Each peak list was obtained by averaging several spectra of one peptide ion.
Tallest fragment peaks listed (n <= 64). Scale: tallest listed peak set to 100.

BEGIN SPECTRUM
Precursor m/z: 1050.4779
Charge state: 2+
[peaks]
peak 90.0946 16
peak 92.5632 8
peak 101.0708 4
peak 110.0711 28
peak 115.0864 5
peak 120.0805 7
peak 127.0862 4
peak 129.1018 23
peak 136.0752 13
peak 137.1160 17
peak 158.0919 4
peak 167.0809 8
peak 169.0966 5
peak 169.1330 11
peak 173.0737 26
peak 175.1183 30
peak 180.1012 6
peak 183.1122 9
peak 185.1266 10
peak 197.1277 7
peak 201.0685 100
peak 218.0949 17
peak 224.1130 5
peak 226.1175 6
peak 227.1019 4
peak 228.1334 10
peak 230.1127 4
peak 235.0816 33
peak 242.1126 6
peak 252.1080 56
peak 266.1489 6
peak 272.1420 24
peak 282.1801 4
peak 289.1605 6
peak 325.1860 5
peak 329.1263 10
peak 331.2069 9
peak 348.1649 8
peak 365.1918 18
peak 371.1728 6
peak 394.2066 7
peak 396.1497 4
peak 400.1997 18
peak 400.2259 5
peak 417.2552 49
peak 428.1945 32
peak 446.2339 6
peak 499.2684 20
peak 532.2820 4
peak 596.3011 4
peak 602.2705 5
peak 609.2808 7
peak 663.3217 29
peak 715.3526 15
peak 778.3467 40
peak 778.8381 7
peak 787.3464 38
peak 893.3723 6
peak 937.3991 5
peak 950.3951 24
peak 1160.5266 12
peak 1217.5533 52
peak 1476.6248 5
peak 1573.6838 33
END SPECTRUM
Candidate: AGVPCVPGSDGPLGDDMDKNR
Posterior probability: 0.99
Modifications: none | Chemical formula: C85H138N26O32S2 | From protein: Biotin carboxylase (accC, P24182) | Residues: 126-146 | Species: Escherichia coli | Order not fixed by the main ion series: A1-V3, G8-D10, P12-L13
Interpreted peaks: 175.1183 is y1+ | 289.1605 is y2+ | 417.2552 is y3+ | 532.2820 is y4+ | 663.3217 is y5+ | 778.3467 is y6+ | 893.3723 is y7+ | 950.3951 is y8+ | 1160.5266 is y10+ | 1217.5533 is y11+ | 609.2808 is y11++ | 1476.6248 is y14+ | 1573.6838 is y15+ | 787.3464 is y15++ | 228.1334 is b3+ | 325.1860 is b4+ | 428.1945 is b5+ | 158.0919 is y1-NH3+ | 400.2259 is y3-NH3+ | 778.8381 is y15-NH3++ | 101.0708 is a2+ | 400.1997 is a5+ | 169.1330 is int. VP-CO | 173.0737 is int. PC-CO | 197.1277 is int. VP | 201.0685 is int. PC | 242.1126 is int. PGS

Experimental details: Origin (species): Escherichia coli. The fragments were produced by HCD.